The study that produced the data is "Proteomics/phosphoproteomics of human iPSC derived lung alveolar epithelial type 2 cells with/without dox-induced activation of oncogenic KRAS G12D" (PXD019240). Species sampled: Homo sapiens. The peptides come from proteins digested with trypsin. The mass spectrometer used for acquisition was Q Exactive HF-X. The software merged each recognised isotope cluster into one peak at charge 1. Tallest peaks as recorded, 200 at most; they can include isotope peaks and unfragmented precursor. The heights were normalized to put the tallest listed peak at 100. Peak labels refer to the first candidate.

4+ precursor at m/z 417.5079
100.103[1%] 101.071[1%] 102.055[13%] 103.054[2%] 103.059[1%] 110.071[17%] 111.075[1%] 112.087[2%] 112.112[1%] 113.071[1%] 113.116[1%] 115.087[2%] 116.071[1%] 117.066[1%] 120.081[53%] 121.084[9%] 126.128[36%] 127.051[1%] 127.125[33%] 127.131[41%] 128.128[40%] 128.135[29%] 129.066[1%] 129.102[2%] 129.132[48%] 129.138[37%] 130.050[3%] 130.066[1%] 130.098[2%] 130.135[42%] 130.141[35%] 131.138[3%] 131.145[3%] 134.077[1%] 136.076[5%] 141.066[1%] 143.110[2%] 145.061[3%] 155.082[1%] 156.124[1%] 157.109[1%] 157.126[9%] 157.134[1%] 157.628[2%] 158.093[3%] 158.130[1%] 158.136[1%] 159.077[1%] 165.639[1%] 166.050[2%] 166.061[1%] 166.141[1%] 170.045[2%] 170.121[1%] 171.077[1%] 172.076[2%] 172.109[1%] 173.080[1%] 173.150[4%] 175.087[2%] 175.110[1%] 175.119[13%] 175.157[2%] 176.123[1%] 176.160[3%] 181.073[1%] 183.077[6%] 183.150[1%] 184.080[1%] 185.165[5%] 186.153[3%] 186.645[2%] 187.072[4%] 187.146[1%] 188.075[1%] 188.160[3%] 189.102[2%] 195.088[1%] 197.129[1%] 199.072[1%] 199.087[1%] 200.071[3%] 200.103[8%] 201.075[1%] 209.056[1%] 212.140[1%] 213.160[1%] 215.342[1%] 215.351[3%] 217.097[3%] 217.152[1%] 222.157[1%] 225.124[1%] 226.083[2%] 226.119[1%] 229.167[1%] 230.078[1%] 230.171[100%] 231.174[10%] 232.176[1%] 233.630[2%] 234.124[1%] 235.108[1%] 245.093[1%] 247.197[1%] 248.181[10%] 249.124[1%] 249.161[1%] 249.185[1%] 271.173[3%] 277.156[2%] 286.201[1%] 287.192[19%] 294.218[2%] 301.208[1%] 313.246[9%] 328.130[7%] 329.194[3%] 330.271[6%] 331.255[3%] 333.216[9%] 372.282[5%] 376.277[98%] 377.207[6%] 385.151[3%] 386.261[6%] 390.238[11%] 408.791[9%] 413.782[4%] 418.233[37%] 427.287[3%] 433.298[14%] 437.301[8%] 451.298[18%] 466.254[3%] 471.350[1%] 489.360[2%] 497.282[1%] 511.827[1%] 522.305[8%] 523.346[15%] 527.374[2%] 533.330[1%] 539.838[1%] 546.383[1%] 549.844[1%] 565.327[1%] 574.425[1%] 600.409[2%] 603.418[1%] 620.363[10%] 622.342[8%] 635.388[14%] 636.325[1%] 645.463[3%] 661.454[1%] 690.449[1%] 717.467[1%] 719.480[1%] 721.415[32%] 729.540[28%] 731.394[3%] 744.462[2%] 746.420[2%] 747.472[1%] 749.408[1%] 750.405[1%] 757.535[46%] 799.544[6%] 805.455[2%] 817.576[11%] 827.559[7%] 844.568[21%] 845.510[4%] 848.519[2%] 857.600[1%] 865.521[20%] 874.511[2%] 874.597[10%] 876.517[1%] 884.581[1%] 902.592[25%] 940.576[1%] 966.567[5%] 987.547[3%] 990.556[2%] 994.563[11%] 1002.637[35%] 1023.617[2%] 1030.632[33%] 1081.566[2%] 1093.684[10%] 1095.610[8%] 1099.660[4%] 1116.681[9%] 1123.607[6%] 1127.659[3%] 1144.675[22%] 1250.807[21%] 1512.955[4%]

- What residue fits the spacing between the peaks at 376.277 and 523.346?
  Spacing 147.069 -> phenylalanine (F), residue mass 147.068.

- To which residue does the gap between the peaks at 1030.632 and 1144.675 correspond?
  gap=114.043; residue=asparagine (N); residue mass=114.043

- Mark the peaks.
  y_1 +K[TMT6plex] (376.277), y_2 +F (523.346), b_1 +[TMT6plex]-G (287.192), b_3 +LK[TMT6plex] (757.535), b_4 +S (844.568), b_5++ +G (451.298), b_6 +E (1030.632), b_7 +N (1144.675), y_3-NH3 (620.363), y_4-NH3 (749.408), b_4-H2O++ (413.782), b_7-NH3 (1127.659), a_2 (372.282), a_3 (729.540), a_6 (1002.637), a_7 (1116.681), Imm-E (102.055), Imm-F (120.081), tag ion (230.171), tag reporter (126.128), tag reporter (127.125), tag reporter (127.131), tag reporter (128.128), tag reporter (128.135), tag reporter (129.132), tag reporter (129.138), tag reporter (130.135), tag reporter (130.141), tag reporter (131.138), tag reporter (131.145), Imm-E 13C (103.059), Imm-F 13C (121.084), tag ion 13C (231.174), tag ion 13C2 (232.176)

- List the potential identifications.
  [TMT6plex]-GLK[TMT6plex]SGENFK[TMT6plex]
Match probability: 99%

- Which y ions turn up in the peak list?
  y1 and y2.

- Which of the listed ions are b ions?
  b1, b3, b4, b5, b6 and b7.